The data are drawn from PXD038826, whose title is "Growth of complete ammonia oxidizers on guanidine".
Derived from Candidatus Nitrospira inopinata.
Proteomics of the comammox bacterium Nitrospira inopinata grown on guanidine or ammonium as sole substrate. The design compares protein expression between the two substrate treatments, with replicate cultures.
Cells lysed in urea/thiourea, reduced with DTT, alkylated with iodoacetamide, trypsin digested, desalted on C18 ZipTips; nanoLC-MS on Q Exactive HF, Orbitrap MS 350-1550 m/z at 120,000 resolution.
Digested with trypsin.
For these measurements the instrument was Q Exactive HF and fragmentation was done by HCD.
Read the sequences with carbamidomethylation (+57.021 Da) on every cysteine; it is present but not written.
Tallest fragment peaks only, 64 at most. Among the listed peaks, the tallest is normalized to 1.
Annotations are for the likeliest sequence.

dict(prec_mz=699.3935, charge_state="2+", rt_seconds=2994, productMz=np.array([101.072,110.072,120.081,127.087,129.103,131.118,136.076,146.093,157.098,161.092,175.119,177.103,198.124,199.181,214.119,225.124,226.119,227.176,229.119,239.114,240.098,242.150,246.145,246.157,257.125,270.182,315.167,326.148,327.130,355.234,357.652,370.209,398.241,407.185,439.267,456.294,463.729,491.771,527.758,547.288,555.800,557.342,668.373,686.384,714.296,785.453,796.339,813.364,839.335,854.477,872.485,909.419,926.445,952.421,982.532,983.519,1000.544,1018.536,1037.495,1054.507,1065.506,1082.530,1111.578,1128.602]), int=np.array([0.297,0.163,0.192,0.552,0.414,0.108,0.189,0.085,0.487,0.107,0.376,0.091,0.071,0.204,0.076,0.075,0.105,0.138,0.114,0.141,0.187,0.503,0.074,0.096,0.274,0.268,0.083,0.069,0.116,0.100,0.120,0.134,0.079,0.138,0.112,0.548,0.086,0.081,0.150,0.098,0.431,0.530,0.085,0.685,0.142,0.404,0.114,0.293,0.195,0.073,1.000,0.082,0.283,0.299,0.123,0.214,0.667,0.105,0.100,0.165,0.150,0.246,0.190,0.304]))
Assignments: y1 (175.12); y2 (246.16); y4 (456.29); y5 (557.34); y6 (686.38); y7 (785.45); y8 (872.49); y9 (1000.54); y10 (1128.60); b1 (157.10); b2 (270.18); b3 (398.24); y4-NH3 (439.27); y6-H2O (668.37); y8-H2O (854.48); y9-H2O (982.53); y9-NH3 (983.52); y9-H2O++ (491.77); y10-NH3 (1111.58); y10-H2O++ (555.80); a1 (129.10); internal-VE (229.12); internal-IQ (242.15); internal-QQ (257.13); internal-QSV (315.17); internal-IQQ (370.21); immonium Q (101.07)
Plausible peptides:
1. [Carbamyl]-LIQQSVETPIAR (confidence 0.90)
Modifications: carbamylation on the N-terminus
Theoretical neutral mass: 1396.7674 Da
Precursor mass error: +3.6 ppm
Intensity explained: 60%
Cleavages seen: 10 of 11
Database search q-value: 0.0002
Source protein: Chaperone protein ClpB (clpB, A0A0S4KRL9)
Order taken from the database: P9-I10